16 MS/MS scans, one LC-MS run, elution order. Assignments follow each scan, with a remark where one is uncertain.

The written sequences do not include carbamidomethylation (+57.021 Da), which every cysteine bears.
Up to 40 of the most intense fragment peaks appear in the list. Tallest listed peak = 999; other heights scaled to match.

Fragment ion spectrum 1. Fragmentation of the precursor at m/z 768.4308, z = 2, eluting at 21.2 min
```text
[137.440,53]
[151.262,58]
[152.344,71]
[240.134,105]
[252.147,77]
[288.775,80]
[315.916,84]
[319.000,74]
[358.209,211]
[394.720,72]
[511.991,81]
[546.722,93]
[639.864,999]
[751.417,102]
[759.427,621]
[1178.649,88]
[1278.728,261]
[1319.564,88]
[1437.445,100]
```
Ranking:
1. EKPQQGQVLAVGPGK, 60%
Identified fragments: 358.209 is y4; 1278.728 is y13; 639.864 is y13(2+); 1178.649 is b11; 240.134 is b2-H2O; 759.427 is precursor-H2O(2+)

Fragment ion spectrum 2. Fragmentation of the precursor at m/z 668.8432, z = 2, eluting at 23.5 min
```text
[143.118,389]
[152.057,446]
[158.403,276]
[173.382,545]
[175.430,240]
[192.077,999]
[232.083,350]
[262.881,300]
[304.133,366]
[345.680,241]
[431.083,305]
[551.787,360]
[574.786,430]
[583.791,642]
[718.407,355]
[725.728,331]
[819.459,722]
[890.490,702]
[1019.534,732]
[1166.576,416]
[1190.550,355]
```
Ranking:
1. AVM(ox)EATGSVLTNK, 99%
Modified residues: oxidation on M3 | Formula: C55H97N15O21S
Identified fragments: 718.407 is y7; 819.459 is y8; 890.490 is y9; 1019.534 is y10; 1166.576 is y11; 583.791 is y11(2+); 1190.550 is b12; 551.787 is y11-CH4SO(2+); 574.786 is y11-H2O(2+); 143.118 is a2

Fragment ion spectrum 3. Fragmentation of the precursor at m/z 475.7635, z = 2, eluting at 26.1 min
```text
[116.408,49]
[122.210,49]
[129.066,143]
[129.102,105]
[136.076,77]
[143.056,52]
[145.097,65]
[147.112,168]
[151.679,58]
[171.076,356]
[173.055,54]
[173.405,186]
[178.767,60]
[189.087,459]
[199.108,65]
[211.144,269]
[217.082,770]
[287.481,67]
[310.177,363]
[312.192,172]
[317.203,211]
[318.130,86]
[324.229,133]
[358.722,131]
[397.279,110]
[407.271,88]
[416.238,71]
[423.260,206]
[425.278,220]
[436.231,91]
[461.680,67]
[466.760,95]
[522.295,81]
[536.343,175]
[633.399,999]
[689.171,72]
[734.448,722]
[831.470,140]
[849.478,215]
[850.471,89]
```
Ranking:
1. TDTPLIYK, 99%
Modified residues: none | Formula: C44H71N9O14
Identified fragments: 147.112 is y1; 310.177 is y2; 423.260 is y3; 536.343 is y4; 633.399 is y5; 317.203 is y5(2+); 734.448 is y6; 849.478 is y7; 217.082 is b2; 318.130 is b3; 129.102 is y1-H2O; 358.722 is y6-H2O(2+); 831.470 is y7-H2O; 416.238 is y7-H2O(2+); 189.087 is a2; 466.760 is precursor-H2O(2+); 199.108 is internal TP; 211.144 is internal PL; 312.192 is internal TPL; 324.229 is internal PLI; 425.278 is internal TPLI; 136.076 is Y immonium

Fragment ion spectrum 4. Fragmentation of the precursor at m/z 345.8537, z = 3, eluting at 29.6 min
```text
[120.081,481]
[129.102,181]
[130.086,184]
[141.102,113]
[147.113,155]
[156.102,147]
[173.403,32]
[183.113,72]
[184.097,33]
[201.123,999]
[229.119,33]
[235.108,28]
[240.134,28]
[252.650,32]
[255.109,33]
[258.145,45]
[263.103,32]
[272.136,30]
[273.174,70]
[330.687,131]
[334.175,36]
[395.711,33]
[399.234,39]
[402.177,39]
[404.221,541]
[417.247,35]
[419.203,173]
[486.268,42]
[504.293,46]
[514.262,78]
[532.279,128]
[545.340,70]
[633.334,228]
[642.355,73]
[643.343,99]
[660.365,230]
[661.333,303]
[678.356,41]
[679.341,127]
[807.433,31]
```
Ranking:
1. DIFDRLEK, 98%
Modified residues: none | Formula: C46H74N12O15
Identified fragments: 147.113 is y1; 545.340 is y4; 273.174 is y4(2+); 660.365 is y5; 330.687 is y5(2+); 807.433 is y6; 404.221 is y6(2+); 229.119 is b2; 129.102 is y1-H2O; 130.086 is y1-NH3; 258.145 is y2-H2O; 642.355 is y5-H2O; 643.343 is y5-NH3; 395.711 is y6-NH3(2+); 201.123 is a2; 235.108 is internal FD-CO; 263.103 is internal FD; 272.136 is internal DR; 399.234 is internal RLE; 419.203 is internal FDR; 514.262 is internal DRLE; 120.081 is F immonium

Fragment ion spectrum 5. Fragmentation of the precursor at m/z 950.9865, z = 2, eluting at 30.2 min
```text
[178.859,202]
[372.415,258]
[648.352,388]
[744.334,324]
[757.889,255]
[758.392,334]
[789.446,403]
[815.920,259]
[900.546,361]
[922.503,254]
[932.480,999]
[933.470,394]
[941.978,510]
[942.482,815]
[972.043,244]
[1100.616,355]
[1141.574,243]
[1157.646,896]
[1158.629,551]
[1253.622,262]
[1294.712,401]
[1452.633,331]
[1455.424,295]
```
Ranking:
1. VATDGYHGPELLTEATVK, 90%
Modified residues: none | Formula: C84H133N21O29
Identified fragments: 648.352 is y6; 1100.616 is y10; 1157.646 is y11; 1294.712 is y12; 757.889 is y14(2+); 744.334 is b7; 1253.622 is b12; 941.978 is precursor-H2O(2+); 942.482 is precursor-NH3(2+); 758.392 is y14(2+) 13C

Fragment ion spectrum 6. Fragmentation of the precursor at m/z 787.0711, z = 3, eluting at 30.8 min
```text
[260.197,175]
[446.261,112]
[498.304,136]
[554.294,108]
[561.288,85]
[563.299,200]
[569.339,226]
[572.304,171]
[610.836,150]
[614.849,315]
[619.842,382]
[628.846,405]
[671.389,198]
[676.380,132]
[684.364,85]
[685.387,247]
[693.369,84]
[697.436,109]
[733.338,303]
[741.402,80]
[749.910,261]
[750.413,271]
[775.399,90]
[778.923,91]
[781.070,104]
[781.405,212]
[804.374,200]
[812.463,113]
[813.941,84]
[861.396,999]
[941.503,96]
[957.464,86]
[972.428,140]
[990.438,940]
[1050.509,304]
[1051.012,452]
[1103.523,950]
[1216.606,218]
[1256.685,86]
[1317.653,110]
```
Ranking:
1. RVEIAKDETTIIEGAGDDADIK, 99%
Modified residues: none | Formula: C99H167N27O39
Identified fragments: 260.197 is y2; 446.261 is y4; 561.288 is y5; 733.338 is y7; 804.374 is y8; 861.396 is y9; 990.438 is y10; 1103.523 is y11; 1216.606 is y12; 1317.653 is y13; 498.304 is b4; 569.339 is b5; 697.436 is b6; 812.463 is b7; 941.503 is b8; 572.304 is b10(2+); 1256.685 is b11; 628.846 is b11(2+); 685.387 is b12(2+); 749.910 is b13(2+); 813.941 is b15(2+); 1050.509 is b20(2+); 972.428 is y10-H2O; 563.299 is b10-H2O(2+); 619.842 is b11-H2O(2+); 676.380 is b12-H2O(2+); 741.402 is b13-NH3(2+); 781.070 is precursor-H2O(3+); 750.413 is b13(2+) 13C; 781.405 is precursor-H2O(3+) 13C; 1051.012 is b20(2+) 13C

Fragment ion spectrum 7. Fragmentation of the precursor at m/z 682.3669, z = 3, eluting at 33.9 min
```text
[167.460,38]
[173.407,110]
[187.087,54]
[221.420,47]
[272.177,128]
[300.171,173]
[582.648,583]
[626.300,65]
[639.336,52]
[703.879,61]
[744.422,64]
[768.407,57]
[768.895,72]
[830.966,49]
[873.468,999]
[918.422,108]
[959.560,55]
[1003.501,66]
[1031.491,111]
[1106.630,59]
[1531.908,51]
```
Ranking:
1. LWPIEHYFSKPQVSVSK, 90%
Modified residues: none | Formula: C98H145N23O25
Identified fragments: 744.422 is y7; 959.560 is y9; 1106.630 is y10; 703.879 is y12(2+); 768.407 is y13(2+); 873.468 is y15(2+); 582.648 is y15(3+); 300.171 is b2; 272.177 is a2

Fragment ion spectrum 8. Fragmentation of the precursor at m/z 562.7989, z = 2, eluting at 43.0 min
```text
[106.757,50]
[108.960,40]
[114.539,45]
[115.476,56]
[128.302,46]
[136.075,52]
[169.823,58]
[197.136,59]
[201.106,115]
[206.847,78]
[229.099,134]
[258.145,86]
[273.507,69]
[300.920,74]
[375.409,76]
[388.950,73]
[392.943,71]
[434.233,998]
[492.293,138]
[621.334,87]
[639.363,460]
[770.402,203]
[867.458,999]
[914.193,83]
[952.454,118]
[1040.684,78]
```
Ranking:
1. SGLPMFLFGR, 90%
Modified residues: none | Formula: C53H81N13O12S
Identified fragments: 492.293 is y4; 639.363 is y5; 770.402 is y6; 867.458 is y7; 434.233 is y7(2+); 258.145 is b3; 201.106 is internal PM-CO; 229.099 is internal PM

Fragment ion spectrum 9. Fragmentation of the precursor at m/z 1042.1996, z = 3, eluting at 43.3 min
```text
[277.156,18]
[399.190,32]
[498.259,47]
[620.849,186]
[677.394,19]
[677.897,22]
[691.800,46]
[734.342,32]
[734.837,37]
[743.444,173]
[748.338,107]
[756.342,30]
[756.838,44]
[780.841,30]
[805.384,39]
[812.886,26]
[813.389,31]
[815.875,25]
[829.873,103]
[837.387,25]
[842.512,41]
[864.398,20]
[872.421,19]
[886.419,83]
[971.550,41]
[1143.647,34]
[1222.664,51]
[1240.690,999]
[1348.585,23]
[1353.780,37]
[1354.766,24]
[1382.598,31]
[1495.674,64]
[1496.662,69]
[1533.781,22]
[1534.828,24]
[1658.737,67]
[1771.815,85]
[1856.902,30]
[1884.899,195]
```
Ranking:
1. FADEAYAVERDDLYLIPTAEVPLTSLGR, 90%
Modified residues: none | Formula: C141H218N34O46
Identified fragments: 743.444 is y7; 842.512 is y8; 971.550 is y9; 1143.647 is y11; 1240.690 is y12; 620.849 is y12(2+); 1353.780 is y13; 677.394 is y13(2+); 1382.598 is b12; 691.800 is b12(2+); 1495.674 is b13; 748.338 is b13(2+); 1658.737 is b14; 829.873 is b14(2+); 1771.815 is b15; 886.419 is b15(2+); 1884.899 is b16; 1222.664 is y12-H2O; 1856.902 is a16; 277.156 is internal LY; 399.190 is internal PTAE; 498.259 is internal PTAEV; 677.897 is y13(2+) 13C

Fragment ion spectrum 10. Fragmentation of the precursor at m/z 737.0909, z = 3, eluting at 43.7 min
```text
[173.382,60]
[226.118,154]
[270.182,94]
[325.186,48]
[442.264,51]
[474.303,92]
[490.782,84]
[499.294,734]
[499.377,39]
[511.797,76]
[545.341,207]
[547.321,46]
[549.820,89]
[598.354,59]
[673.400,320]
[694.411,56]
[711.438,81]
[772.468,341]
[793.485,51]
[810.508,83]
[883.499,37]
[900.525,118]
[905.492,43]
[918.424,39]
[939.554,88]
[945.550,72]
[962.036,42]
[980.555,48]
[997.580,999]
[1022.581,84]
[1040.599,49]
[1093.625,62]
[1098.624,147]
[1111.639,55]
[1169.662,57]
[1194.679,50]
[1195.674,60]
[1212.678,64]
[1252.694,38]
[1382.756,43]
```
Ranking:
1. VGILTNLVETATPQVQASVLR, 99%
Modified residues: none | Formula: C97H169N27O31
Identified fragments: 474.303 is y4; 545.341 is y5; 673.400 is y6; 772.468 is y7; 900.525 is y8; 997.580 is y9; 499.294 is y9(2+); 1098.624 is y10; 549.820 is y10(2+); 1169.662 is y11; 270.182 is b3; 598.354 is b6; 711.438 is b7; 810.508 is b8; 939.554 is b9; 1040.599 is b10; 1111.639 is b11; 1212.678 is b12; 883.499 is y8-NH3; 980.555 is y9-NH3; 490.782 is y9-NH3(2+); 1252.694 is y12-H2O; 905.492 is y17-NH3(2+); 962.036 is y18-NH3(2+); 694.411 is b7-NH3; 793.485 is b8-NH3; 1022.581 is b10-H2O; 1093.625 is b11-H2O; 1194.679 is b12-H2O; 226.118 is internal PQ; 325.186 is internal PQV; 442.264 is internal ILTN; 1195.674 is b12-H2O 13C

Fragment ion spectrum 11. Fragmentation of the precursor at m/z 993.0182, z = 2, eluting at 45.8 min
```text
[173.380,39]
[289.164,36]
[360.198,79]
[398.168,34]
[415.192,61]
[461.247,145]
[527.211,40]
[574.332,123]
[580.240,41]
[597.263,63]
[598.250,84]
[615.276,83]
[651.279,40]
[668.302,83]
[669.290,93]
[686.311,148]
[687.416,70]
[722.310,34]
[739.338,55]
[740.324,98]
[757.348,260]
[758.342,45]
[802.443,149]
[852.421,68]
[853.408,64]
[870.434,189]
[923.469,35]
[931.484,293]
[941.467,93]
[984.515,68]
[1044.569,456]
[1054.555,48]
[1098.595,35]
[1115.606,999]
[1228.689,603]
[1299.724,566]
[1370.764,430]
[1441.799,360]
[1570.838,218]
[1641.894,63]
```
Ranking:
1. GATNAEAAAIALEDILTANR, 99%
Modified residues: none | Formula: C83H141N25O31
Identified fragments: 289.164 is y2; 360.198 is y3; 461.247 is y4; 574.332 is y5; 687.416 is y6; 802.443 is y7; 931.484 is y8; 1044.569 is y9; 1115.606 is y10; 1228.689 is y11; 1299.724 is y12; 1370.764 is y13; 1441.799 is y14; 1570.838 is y15; 1641.894 is y16; 415.192 is b5; 615.276 is b7; 686.311 is b8; 757.348 is b9; 870.434 is b10; 941.467 is b11; 1054.555 is b12; 398.168 is b5-NH3; 527.211 is b6-NH3; 597.263 is b7-H2O; 598.250 is b7-NH3; 668.302 is b8-H2O; 669.290 is b8-NH3; 739.338 is b9-H2O; 740.324 is b9-NH3; 852.421 is b10-H2O; 853.408 is b10-NH3; 984.515 is precursor-NH3(2+)

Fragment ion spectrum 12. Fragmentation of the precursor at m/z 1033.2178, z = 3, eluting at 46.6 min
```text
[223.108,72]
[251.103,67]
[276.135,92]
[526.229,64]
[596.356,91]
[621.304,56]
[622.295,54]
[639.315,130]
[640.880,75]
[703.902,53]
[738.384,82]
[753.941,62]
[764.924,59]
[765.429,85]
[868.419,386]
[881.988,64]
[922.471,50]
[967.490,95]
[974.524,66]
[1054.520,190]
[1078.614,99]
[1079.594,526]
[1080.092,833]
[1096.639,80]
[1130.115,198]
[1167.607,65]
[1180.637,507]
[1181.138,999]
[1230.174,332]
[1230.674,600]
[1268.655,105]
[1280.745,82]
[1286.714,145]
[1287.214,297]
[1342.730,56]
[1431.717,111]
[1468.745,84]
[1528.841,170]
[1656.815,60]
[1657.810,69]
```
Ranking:
1. SYFQLVTTPLGGAPHPPFIITVENITER, 90%
Modified residues: none | Formula: C144H221N35O41
Identified fragments: 1528.841 is y13; 764.924 is y13(2+); 881.988 is y15(2+); 974.524 is y18(2+); 1079.594 is y20(2+); 1130.115 is y21(2+); 1180.637 is y22(2+); 1230.174 is y23(2+); 1286.714 is y24(2+); 251.103 is b2; 526.229 is b4; 639.315 is b5; 738.384 is b6; 621.304 is b5-H2O; 622.295 is b5-NH3; 922.471 is b8-H2O; 223.108 is a2; 765.429 is y13(2+) 13C; 1080.092 is y20(2+) 13C; 1181.138 is y22(2+) 13C; 1230.674 is y23(2+) 13C; 1287.214 is y24(2+) 13C

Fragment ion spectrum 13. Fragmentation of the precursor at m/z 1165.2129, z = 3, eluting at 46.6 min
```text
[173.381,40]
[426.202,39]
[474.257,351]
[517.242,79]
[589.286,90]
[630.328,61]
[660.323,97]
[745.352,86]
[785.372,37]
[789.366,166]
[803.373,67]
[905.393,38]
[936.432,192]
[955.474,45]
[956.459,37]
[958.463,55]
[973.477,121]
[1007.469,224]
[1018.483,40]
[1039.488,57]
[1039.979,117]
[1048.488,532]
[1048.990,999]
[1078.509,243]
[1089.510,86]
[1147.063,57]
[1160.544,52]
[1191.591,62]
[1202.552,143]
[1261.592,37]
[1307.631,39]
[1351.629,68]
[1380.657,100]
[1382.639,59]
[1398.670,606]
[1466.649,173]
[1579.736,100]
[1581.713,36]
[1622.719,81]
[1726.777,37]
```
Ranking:
1. GVGQTTCVGIGGDPVPGTNFIDCLAAFEADPETK, 90%
Modified residues: only the fixed ones | Formula: C150H233N39O53S2
Identified fragments: 474.257 is y4; 589.286 is y5; 660.323 is y6; 789.366 is y7; 936.432 is y8; 1007.469 is y9; 1078.509 is y10; 1191.591 is y11; 1351.629 is y12; 1466.649 is y13; 1579.736 is y14; 1048.488 is y19(2+); 803.373 is b8; 973.477 is b10; 1202.552 is b13; 1398.670 is b15; 1039.488 is y19-H2O(2+); 1039.979 is y19-NH3(2+); 1089.510 is y20-NH3(2+); 426.202 is b5-NH3; 955.474 is b10-H2O; 956.459 is b10-NH3; 1380.657 is b15-H2O; 517.242 is internal PGTNF; 630.328 is internal PGTNFI; 1048.990 is y19(2+) 13C

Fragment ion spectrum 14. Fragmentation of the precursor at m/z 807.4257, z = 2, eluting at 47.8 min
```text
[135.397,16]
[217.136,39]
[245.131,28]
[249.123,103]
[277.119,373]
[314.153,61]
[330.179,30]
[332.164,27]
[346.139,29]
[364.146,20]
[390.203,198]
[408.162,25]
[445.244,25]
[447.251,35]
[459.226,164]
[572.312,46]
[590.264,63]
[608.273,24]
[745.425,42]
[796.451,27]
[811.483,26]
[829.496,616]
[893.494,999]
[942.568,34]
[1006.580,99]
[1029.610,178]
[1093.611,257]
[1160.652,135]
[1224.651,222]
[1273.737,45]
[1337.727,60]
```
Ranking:
1. FEIMSIPTLM(ox)LFR, 99%
Modified residues: oxidation on M10 | Formula: C75H120N16O19S2
Identified fragments: 893.494 is y7; 447.251 is y7(2+); 1006.580 is y8; 1093.611 is y9; 1224.651 is y10; 1337.727 is y11; 277.119 is b2; 390.203 is b3; 608.273 is b5; 829.496 is y7-CH4SO; 1029.610 is y9-CH4SO; 1160.652 is y10-CH4SO; 1273.737 is y11-CH4SO; 590.264 is b5-H2O; 249.123 is a2; 217.136 is internal IM-CO; 245.131 is internal IM; 314.153 is internal IMS-H2O; 332.164 is internal IMS; 459.226 is internal PTLM(ox); 572.312 is internal PTLM(ox)L

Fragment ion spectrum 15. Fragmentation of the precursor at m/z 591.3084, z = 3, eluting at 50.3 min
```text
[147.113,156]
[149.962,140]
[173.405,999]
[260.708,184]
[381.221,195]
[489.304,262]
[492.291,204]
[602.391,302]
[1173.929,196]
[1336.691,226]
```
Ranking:
1. TYNLTSFDDLLATVAK, 60%
Identified fragments: 147.113 is y1; 489.304 is y5; 602.391 is y6

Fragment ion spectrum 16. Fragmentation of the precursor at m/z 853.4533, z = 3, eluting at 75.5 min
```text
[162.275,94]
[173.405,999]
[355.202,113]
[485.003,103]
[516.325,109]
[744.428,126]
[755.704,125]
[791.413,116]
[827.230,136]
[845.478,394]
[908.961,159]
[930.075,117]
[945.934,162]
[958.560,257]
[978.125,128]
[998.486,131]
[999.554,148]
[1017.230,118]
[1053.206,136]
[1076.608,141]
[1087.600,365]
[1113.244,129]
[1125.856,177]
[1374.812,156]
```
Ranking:
1. EELASVVSLVEESVELTDLLIDR, 60%
Identified fragments: 744.428 is y6; 845.478 is y7; 958.560 is y8; 1087.600 is y9

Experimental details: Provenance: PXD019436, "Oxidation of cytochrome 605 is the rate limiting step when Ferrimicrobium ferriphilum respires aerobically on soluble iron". The sample under study is from Ferrimicrobium acidiphilum DSM 19497. Experimental condition: strain: DSM 19497; material: cells. Protease used: trypsin. Spectra were acquired by HCD fragmentation; the instrument was Orbitrap Fusion.